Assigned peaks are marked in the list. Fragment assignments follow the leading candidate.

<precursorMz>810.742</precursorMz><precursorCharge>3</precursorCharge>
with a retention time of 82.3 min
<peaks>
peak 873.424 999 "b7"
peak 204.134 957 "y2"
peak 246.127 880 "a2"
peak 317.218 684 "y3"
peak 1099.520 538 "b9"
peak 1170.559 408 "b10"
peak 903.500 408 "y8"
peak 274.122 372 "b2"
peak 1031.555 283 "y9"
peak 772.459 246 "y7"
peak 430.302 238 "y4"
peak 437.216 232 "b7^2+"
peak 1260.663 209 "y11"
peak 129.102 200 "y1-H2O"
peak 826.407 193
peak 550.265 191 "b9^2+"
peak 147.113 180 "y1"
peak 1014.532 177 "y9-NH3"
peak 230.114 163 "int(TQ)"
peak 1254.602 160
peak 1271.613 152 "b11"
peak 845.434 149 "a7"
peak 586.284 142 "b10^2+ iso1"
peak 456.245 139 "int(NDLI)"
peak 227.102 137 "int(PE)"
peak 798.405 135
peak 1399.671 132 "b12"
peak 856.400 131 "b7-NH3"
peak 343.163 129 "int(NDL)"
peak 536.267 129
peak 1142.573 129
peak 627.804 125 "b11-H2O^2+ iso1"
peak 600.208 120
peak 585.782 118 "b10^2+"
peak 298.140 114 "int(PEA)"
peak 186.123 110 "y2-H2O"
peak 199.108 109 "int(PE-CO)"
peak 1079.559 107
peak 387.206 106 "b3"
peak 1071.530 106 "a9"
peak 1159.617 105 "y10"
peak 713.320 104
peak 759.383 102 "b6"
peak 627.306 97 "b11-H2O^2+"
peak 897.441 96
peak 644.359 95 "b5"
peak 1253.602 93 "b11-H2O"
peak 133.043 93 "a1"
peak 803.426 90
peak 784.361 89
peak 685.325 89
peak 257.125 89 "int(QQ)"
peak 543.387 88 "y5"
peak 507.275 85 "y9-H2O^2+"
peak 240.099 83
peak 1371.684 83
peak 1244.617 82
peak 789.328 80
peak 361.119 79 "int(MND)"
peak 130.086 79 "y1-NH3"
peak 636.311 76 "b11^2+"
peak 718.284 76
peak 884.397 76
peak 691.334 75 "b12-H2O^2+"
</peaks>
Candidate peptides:
* C(+57.02)LLTRDNPEATQQMNDLIIGK (0.99)
Molecular formula: C101H172N30O35S2
Explained intensity: 84%
Bonds covered: 16 of 20
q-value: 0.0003

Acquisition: Protease for the digest: trypsin. Instrument and fragmentation method: Orbitrap Exploris 480, HCD.